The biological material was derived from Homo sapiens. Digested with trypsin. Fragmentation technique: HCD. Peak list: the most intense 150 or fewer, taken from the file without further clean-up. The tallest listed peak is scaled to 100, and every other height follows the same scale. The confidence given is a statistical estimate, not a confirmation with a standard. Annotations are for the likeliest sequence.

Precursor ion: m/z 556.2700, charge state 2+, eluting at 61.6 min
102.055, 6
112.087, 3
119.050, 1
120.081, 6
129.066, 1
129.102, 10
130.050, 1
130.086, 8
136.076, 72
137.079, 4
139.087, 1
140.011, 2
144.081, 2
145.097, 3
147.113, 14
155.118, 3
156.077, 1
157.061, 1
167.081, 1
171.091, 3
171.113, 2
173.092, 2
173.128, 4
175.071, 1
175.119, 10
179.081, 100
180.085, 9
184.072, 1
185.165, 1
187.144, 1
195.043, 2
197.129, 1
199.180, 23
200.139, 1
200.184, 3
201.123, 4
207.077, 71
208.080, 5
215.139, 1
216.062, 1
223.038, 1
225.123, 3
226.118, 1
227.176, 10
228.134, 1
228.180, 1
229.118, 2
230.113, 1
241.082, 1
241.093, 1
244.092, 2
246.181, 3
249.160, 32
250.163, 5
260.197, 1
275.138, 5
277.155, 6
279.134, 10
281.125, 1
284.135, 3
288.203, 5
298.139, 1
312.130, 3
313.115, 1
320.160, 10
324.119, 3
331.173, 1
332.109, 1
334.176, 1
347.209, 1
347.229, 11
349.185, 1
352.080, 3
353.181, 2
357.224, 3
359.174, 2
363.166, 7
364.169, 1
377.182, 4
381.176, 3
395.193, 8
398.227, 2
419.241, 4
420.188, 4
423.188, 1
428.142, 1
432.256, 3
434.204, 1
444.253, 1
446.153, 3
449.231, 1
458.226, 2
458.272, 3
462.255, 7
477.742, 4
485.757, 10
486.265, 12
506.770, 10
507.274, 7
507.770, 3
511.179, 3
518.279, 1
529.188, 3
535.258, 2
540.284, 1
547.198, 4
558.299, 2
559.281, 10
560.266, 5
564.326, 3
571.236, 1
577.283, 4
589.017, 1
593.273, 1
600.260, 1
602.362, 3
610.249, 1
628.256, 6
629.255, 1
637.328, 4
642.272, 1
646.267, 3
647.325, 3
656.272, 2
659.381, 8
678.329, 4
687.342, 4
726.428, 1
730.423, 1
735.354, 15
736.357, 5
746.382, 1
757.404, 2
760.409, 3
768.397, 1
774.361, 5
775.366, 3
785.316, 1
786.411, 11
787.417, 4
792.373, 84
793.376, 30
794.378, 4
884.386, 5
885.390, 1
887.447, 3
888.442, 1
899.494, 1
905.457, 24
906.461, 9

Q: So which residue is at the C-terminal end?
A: Lysine, K.

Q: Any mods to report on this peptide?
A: Yes (carbamylation on the N-terminus).

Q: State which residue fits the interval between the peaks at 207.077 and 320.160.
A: Taking the difference yields 113.083, in agreement with leucine or isoleucine (L/I), residue mass 113.084.

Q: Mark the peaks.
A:
147.11  y1
246.18  y2
347.23  y3
462.26  y4
577.28  y5
678.33  y6
735.35  y7
792.37  y8
905.46  y9
207.08  b1
320.16  b2
377.18  b3
434.20  b4
129.10  y1-H2O
130.09  y1-NH3
774.36  y8-H2O
887.45  y9-H2O
359.17  b3-H2O
179.08  a1
349.19  a3
171.11  int LG
173.13  int TV-CO
201.12  int TV
228.13  int LGG
332.11  int TDD
136.08  imm. Y
137.08  imm. Y isotope
180.09  a1 isotope
208.08  b1 isotope
736.36  y7 isotope
775.37  y8-H2O isotope
793.38  y8 isotope
794.38  y8 2nd isotope
906.46  y9 isotope

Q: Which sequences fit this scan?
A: (carb)-YLGGTDDTVK
Assignment confidence: very strong

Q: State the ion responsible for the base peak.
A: m/z 179.081: a1, the first residue (Y), charge 1+, minus CO.

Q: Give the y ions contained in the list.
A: y1, y2, y3, y4, y5, y6, y7, y8 and y9.

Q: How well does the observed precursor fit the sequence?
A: Using the theoretical m/z of 556.2669, one obtains an error of +5.5 ppm.